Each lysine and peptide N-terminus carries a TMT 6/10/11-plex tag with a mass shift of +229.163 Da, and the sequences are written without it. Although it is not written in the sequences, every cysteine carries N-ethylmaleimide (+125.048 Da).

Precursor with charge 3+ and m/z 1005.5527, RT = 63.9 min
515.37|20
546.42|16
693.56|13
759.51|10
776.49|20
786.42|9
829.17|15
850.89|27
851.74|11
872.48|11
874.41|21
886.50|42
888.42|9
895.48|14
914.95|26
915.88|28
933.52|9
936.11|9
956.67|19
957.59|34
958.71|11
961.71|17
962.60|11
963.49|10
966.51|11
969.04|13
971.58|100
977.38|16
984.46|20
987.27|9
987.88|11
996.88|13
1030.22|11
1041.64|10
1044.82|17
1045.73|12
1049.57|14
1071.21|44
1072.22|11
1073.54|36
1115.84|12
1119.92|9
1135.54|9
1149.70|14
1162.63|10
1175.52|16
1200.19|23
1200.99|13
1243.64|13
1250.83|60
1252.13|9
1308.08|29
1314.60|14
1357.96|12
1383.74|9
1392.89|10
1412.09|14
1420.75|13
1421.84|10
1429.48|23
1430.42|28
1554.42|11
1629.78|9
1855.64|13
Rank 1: AVDTEEGPKWEAGLAPETELGK - 0.99
Modified residues: only the fixed ones; Theoretical neutral mass: 3013.6217 Da; Matched intensity: 47%; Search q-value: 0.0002; Protein match: Apolipoprotein B receptor (Apobr, Q8VBT6); Organism: Mus musculus; Precursor neutral mass: 3013.636 Da
Explained peaks:
y3: 546.42
y5: 776.49
y8: 1073.54
y10: 1243.64
y13: 1629.78
y16(2+): 1071.21
y17(2+): 1135.54
y18(2+): 1200.19
y19(2+): 1250.83
y20(2+): 1308.08
y20(3+): 872.48
y21(2+): 1357.96
b3: 515.37
b6: 874.41
b9(2+): 693.56
b10(2+): 786.42
b11(2+): 850.89
b12(2+): 886.50
b13(2+): 914.95
b14(2+): 971.58

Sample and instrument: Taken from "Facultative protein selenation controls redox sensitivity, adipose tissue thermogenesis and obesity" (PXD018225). Taxon: Mus musculus. Cleavage enzyme: trypsin. Precursors were fragmented using CID; instrument: LTQ Orbitrap Velos. Fragment tolerance: 0.5 m/z.